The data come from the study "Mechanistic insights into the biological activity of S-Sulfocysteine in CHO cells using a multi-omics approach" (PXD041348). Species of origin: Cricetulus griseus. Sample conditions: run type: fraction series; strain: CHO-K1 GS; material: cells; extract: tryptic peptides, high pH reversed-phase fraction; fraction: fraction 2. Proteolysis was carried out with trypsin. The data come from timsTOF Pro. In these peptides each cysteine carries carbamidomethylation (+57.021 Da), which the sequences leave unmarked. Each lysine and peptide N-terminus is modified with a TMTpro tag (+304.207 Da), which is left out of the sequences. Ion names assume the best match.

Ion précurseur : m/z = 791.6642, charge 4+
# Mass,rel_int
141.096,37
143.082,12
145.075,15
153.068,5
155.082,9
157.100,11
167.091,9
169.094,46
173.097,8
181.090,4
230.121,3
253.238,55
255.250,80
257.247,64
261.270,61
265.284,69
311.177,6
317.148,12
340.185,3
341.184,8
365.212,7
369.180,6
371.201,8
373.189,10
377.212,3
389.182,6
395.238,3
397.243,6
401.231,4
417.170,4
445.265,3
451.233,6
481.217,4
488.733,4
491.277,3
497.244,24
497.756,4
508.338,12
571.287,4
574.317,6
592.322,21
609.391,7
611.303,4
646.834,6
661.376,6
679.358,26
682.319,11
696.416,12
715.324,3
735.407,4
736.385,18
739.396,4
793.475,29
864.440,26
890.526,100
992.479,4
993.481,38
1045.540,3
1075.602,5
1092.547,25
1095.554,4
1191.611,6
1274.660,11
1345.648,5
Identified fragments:
* 508.34 = y2
* 609.39 = y3
* 696.42 = y4
* 793.48 = y5
* 397.24 = y5^2
* 890.53 = y6
* 1075.60 = y8
* 491.28 = b2
* 592.32 = b3
* 679.36 = b4
* 736.39 = b5
* 864.44 = b6
* 993.48 = b7
* 1092.55 = b8
* 1191.61 = b9
* 574.32 = b3-18
* 1274.66 = b10-18
* 317.15 = internal ATSG
* 341.18 = internal ATPA
Top candidate: DATSGQEVVTAGATPAAAGEGQPPSTGK
P(correct): 99%
PTMs: only the fixed ones
Formula: C121[13C]14H221N33[15N]4O49
Calculated mass: 3162.6290 Da
Precursor mass error: -0.4 ppm
Residues whose order the peaks leave open: D1-A2, T10-E20, G21-Q22, G27-K28